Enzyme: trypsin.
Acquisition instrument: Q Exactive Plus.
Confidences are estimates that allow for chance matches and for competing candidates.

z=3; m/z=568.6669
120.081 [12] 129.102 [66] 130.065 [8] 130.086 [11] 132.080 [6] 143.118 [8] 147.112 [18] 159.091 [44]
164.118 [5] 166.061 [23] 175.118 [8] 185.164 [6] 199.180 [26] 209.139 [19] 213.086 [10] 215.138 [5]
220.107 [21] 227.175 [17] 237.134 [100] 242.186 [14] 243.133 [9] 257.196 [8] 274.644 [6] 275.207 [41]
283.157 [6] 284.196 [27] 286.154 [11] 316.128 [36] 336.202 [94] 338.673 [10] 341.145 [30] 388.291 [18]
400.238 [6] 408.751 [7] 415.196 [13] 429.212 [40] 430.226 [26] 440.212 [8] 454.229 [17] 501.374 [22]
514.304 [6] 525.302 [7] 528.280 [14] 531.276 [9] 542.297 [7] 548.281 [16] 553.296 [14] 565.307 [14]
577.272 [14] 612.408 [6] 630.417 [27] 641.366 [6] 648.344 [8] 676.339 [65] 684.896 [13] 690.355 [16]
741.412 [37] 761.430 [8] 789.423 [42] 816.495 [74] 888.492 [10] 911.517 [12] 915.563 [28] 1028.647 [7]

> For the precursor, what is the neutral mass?
Computed: 1702.979 Da. Method: (m/z − 1.00728) × 3.

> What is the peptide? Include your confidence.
{"VHVPDQLVWELIKK": "confident"}

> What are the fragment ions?
129.102 is y1-18; 130.086 is y1-17; 147.112 is y1; 159.091 is imm(W); 199.180 is int LI-28; 209.139 is a2; 213.086 is int PD; 215.138 is int EL-28; 227.175 is int LI; 237.134 is b2; 242.186 is int IK; 243.133 is int EL; 257.196 is y2-18; 274.644 is b5^2+; 275.207 is y2; 286.154 is int VW; 316.128 is int WE; 336.202 is b3; 338.673 is b6^2+; 341.145 is int PDQ; 388.291 is y3; 400.238 is y6-17^2+; 408.751 is y6^2+; 415.196 is int VWE; 429.212 is int WEL; 440.212 is int VPDQ; 454.229 is int PDQL; 501.374 is y4; 528.280 is int LVWE; 542.297 is int WELI; 548.281 is b5; 553.296 is int PDQLV; 612.408 is y5-18; 630.417 is y5; 648.344 is a6; 676.339 is b6; 684.896 is y11^2+; 761.430 is a7; 789.423 is b7; 816.495 is y6; 888.492 is b8; 915.563 is y7; 1028.647 is y8